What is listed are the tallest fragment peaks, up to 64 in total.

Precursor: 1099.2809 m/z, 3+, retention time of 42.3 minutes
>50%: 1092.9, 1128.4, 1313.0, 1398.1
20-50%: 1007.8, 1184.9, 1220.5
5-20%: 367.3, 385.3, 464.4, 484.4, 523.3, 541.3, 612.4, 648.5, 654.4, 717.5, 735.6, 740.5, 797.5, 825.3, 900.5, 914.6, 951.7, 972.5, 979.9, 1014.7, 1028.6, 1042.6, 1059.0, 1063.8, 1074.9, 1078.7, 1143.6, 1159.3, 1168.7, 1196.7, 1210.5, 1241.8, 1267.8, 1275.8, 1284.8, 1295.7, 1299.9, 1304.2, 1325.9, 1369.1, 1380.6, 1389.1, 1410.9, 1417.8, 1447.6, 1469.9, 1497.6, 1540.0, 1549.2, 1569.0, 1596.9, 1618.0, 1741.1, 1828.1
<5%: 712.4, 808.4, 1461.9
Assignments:
y4: 464.4
y7 +GPV: 717.5
y10 +PSL: 1014.7
y11 +E: 1143.6
y12 +R: 1299.9
y14 +AV: 1469.9
y15 +V: 1569.0
y17 +TA: 1741.1
y18 +S: 1828.1
y20++ +GE: 1007.8
y21++ +L: 1063.8
y22++ +G: 1092.9
y23++ +A: 1128.4
y24++ +L: 1184.9
y25++ +A: 1220.5
y27++ +GQ: 1313.0
y28++ +L: 1369.1
y29++ +G: 1398.1
y30++ +V: 1447.6
b4-H2O: 385.3
b5-H2O: 484.4
b6-H2O: 541.3
b7-H2O: 654.4
y29-H2O++ or y29-NH3++: 1389.1
Sequence: TVTTVGLGQALAGLGESTAVAVREPSLGPVFGIK
Match confidence: firm, 99%
Mods: none
Molecular formula: C147H247N39O46
Precursor mass error: +0.6 ppm
Share of listed intensity explained: 69%
Bonds covered: 19 of 33
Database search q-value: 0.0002
Observed mass: 3294.821 Da
Residues whose order the peaks leave open: T1-T4, G8-Q9, G15-E16, T18-A19, A21-V22, P25-L27, G28-V30, F31-K34

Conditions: Sample details: run type: fraction series; organism: Candidatus Nanohaloarchaeum antarcticus with Halorubrum lacusprofundi (enrichment co-culture); material: cells (whole cell protein extract); extract: SDS-PAGE gel slice, in-gel trypsin digest; fraction: gel slice 52-95 kDa. The peptides come from proteins digested with trypsin. The instrument was Orbitrap Fusion Lumos. MS2 resolution: low (0.5 m/z tolerance).